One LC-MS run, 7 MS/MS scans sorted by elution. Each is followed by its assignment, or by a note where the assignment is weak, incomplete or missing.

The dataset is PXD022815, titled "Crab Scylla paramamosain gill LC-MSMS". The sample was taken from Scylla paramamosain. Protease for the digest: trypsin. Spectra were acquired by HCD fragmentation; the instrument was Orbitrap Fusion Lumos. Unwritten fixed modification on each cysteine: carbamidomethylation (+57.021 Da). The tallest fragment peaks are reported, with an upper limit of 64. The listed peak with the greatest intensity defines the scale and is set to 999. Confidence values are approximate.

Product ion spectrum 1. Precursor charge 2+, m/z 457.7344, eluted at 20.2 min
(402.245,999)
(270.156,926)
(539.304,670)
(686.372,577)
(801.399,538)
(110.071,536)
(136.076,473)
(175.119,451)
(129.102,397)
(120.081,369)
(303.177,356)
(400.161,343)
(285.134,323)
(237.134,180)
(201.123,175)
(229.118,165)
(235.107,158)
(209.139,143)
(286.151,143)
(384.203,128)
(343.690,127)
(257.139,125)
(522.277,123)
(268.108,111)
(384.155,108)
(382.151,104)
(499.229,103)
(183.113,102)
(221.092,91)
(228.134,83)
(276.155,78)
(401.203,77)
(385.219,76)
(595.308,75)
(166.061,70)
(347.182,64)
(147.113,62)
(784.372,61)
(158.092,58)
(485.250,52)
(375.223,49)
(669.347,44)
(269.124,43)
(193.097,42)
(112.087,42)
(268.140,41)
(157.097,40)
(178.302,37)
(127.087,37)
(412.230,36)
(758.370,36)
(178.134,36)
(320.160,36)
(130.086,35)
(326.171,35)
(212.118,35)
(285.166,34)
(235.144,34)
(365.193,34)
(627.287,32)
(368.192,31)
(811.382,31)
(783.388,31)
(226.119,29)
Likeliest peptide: GVYGYVEK
Match confidence: 0.65
Peak annotations:
mz,ion
147.113,y1
276.155,y2
375.223,y3
595.308,y5
758.370,y6
157.097,b2
320.160,b3
130.086,y1-NH3
129.102,a2
136.076,imm Y

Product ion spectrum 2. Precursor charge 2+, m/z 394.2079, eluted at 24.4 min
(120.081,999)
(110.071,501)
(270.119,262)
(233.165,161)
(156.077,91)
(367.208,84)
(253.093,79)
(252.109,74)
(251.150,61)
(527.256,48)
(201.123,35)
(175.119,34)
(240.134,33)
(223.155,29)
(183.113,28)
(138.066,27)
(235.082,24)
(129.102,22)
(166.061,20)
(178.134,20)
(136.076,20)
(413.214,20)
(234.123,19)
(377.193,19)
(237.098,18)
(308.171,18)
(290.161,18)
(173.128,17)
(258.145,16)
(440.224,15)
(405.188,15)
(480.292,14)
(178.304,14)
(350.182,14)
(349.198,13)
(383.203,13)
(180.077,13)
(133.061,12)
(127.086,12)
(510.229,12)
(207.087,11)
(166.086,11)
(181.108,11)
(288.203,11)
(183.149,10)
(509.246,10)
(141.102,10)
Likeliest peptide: FLSGLHN
Match confidence: 0.90
Monoisotopic mass: 786.4024 Da
Precursor mass error: -1.5 ppm
Explained intensity: 80%
Peak annotations:
mz,ion
133.061,y1
270.119,y2
383.203,y3
440.224,y4
527.256,y5
252.109,y2-H2O
253.093,y2-NH3
509.246,y5-H2O
510.229,y5-NH3
233.165,a2
173.128,internal LS-CO
183.113,internal LS-H2O
201.123,internal LS
223.155,internal LH-CO
240.134,internal LSG-H2O
251.150,internal LH
258.145,internal LSG
308.171,internal GLH
110.071,imm H
120.081,imm F

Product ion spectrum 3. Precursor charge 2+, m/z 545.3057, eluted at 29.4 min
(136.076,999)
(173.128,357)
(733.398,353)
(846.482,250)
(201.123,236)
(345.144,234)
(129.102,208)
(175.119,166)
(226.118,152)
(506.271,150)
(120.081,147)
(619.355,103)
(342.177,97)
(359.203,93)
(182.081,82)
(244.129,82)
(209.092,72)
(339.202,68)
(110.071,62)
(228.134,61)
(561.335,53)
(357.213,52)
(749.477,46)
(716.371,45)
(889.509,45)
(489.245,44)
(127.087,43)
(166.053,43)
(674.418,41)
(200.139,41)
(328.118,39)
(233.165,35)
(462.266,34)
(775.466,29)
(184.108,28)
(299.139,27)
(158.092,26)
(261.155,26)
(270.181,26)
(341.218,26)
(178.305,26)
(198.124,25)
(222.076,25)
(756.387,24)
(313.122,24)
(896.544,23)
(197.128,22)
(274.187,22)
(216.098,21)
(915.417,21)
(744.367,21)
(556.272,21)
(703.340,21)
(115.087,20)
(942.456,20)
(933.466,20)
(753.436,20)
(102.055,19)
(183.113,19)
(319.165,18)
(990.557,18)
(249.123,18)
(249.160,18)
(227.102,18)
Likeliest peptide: DKINIFPSR
Match confidence: 0.98
Monoisotopic mass: 1088.5978 Da
Precursor mass error: -0.9 ppm
Explained intensity: 36%
Peak annotations:
mz,ion
175.119,y1
359.203,y3
506.271,y4
619.355,y5
733.398,y6
846.482,y7
244.129,b2
357.213,b3
158.092,y1-NH3
342.177,y3-NH3
489.245,y4-NH3
716.371,y6-NH3
226.118,b2-H2O
227.102,b2-NH3
339.202,b3-H2O
341.218,internal INI
120.081,imm F

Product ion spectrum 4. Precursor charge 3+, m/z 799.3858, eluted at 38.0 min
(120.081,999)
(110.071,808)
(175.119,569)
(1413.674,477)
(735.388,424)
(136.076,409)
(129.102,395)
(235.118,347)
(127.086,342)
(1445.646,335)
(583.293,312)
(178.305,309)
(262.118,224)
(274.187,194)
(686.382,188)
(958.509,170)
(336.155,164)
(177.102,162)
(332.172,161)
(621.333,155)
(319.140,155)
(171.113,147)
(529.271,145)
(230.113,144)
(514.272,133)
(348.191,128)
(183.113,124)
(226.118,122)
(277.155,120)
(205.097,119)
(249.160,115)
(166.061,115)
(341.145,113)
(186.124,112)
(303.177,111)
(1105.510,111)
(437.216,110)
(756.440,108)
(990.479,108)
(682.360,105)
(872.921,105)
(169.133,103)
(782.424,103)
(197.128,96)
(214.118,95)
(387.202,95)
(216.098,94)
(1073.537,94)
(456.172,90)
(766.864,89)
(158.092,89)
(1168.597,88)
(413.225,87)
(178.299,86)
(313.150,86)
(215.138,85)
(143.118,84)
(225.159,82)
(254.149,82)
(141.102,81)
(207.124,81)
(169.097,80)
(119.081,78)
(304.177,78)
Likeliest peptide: no confident match

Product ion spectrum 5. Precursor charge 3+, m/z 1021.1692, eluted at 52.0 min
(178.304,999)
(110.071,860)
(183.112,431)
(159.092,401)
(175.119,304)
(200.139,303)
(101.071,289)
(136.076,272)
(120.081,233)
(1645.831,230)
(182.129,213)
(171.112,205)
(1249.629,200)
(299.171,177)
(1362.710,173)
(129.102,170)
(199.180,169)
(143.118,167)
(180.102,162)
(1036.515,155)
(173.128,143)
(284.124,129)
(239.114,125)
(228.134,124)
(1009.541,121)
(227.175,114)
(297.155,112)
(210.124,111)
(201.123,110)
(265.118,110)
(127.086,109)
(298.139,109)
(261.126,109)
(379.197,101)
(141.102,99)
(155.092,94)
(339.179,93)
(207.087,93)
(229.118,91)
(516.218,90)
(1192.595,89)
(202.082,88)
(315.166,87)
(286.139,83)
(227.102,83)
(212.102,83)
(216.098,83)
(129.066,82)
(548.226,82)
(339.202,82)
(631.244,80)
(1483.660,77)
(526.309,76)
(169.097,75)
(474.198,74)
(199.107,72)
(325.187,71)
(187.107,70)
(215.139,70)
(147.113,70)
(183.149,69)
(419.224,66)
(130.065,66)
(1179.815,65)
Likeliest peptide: unidentified

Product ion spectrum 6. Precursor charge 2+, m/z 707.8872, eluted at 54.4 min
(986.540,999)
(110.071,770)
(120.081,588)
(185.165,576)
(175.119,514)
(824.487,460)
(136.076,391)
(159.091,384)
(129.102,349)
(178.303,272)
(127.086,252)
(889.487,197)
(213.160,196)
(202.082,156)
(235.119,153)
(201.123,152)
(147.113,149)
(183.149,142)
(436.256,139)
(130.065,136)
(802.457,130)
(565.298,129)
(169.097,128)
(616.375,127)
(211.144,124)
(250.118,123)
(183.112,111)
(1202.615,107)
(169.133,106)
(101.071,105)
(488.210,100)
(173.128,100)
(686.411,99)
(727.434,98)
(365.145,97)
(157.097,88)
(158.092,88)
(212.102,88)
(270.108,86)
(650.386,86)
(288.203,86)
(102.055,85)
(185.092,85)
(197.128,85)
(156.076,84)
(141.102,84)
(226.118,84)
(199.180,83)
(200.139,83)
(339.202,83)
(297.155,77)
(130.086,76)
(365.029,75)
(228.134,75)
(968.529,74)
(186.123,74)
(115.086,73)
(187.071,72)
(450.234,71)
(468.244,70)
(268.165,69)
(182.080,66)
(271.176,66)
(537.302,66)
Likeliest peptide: LVTDPSWQSILR
Match confidence: 0.99
Monoisotopic mass: 1413.7616 Da
Precursor mass error: -1.2 ppm
Explained intensity: 33%
Peak annotations:
mz,ion
175.119,y1
288.203,y2
616.375,y5
802.457,y6
889.487,y7
986.540,y8
1202.615,y10
213.160,b2
158.092,y1-NH3
271.176,y2-NH3
968.529,y8-H2O
185.165,a2
101.071,imm Q
159.091,imm W

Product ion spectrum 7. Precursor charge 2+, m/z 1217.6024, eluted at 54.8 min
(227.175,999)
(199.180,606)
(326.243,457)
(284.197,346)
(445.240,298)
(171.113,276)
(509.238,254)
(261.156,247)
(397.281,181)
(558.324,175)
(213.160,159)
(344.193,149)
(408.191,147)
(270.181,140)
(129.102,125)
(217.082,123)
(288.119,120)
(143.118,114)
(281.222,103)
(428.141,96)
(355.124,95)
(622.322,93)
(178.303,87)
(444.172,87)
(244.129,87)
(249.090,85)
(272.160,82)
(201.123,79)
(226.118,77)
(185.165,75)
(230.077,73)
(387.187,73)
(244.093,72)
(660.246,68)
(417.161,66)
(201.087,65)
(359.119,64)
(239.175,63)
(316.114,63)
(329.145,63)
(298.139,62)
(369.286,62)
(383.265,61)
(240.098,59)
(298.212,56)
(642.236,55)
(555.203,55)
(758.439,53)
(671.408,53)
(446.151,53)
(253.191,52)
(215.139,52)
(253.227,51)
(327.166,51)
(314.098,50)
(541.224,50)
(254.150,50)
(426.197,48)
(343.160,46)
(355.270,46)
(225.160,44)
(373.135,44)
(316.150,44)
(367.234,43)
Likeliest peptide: LLVAVTDAEQDVNDESIITM[Oxidation]NK
Match confidence: 0.90
Monoisotopic mass: 2433.1945 Da
Precursor mass error: -1.7 ppm
Explained intensity: 70%
Peak annotations:
mz,ion
261.156,y2
408.191,y3
509.238,y4
622.322,y5
227.175,b2
326.243,b3
397.281,b4
129.102,y1-H2O
244.129,y2-NH3
344.193,y3-CH4SO
445.240,y4-CH4SO
558.324,y5-CH4SO
671.408,y6-CH4SO
758.439,y7-CH4SO
199.180,a2
369.286,a4
254.150,internal AVT-H2O
270.181,internal VAV
272.160,internal AVT
284.197,internal LVA
288.119,internal TDA
298.139,internal VTD-H2O
316.114,internal DAE
316.150,internal VTD
329.145,internal AEQ
343.160,internal QDV
355.124,internal EQD-H2O
359.119,internal NDE
373.135,internal EQD
383.265,internal LVAV
387.187,internal AVTD
417.161,internal TDAE
444.172,internal DAEQ
446.151,internal NDES